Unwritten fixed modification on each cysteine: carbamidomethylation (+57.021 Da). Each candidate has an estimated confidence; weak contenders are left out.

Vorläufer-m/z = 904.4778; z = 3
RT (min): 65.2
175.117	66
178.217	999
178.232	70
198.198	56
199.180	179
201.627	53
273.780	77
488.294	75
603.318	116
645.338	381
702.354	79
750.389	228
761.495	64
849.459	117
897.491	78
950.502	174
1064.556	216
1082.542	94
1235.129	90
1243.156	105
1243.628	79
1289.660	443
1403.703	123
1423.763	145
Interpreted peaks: 175.117 = y1 +R, 488.294 = y3 +AK[GG], 603.318 = y4 +D, 750.389 = y5 +F, 849.459 = y6 +V, 950.502 = y7 +T, 1064.556 = y8 +N, 1289.660 = y10 +PQ, 645.338 = y10^2+, 1403.703 = y11 +N, 702.354 = y11^2+, 897.491 = b8, 199.180 = a2
Shortlist:
- LIGDAAK[GG]NQVALNPQNTVFDAK[GG]R (40%)
Precursor neutral mass: 2710.412 Da

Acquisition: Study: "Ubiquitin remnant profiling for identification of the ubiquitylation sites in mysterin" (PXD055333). The biological material was derived from Homo sapiens. Recorded for this sample: strain: HEK293T; material: cells; genotype: mysterin wild type overexpression; extract: K-ε-GG ubiquitin remnant peptide enrichment. Peptides were generated by digestion with trypsin. Instrument: Orbitrap Fusion Lumos; fragmentation: HCD.